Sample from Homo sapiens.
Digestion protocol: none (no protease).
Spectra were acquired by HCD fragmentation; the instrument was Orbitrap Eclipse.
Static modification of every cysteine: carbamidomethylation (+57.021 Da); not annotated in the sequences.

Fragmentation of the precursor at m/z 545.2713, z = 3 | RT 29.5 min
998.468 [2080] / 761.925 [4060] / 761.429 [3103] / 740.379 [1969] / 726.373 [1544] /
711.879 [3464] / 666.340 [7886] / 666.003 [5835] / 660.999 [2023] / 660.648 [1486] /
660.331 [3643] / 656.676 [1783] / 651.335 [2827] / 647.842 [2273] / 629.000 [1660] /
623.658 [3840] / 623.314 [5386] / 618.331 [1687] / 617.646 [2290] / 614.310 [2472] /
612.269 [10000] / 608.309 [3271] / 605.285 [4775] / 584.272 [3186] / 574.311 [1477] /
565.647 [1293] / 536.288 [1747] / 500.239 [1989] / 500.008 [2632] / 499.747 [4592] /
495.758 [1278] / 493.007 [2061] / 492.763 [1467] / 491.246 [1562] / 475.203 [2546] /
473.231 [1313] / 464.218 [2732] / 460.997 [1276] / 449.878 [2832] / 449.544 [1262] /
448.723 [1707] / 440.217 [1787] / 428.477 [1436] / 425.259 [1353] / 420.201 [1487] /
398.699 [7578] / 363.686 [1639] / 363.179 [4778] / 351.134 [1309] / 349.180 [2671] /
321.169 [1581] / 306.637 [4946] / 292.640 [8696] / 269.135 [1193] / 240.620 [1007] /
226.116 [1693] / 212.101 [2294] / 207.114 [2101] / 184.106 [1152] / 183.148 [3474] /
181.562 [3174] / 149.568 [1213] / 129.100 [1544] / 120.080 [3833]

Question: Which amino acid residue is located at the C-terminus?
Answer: Valine, i.e. V.

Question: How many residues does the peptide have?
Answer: 15 amino acid residues.

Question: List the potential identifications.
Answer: ARSCHLAMAPNHAVV
Match probability: 0.99
Other contenders: none close

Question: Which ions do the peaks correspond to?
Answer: 306.637 b5++ | 363.179 b6++ | 398.699 b7++ | 420.201 APNH internal | 464.218 b8++ | 475.203 b4 | 584.272 a5 | 605.285 b11++ | 612.269 b5 | 998.468 b9

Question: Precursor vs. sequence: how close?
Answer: The theoretical m/z is 545.2732, which gives an error of -3.4 ppm.

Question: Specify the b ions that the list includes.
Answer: b4, b5, b6, b7, b8, b9 and b11.

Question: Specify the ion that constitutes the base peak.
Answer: The ion observed at m/z 612.269 is b5. It represents the first 5 residues (ARSCH), charge 1+.

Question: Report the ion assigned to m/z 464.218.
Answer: At m/z 464.218: b8++, corresponding to the first 8 residues (ARSCHLAM), charge 2+.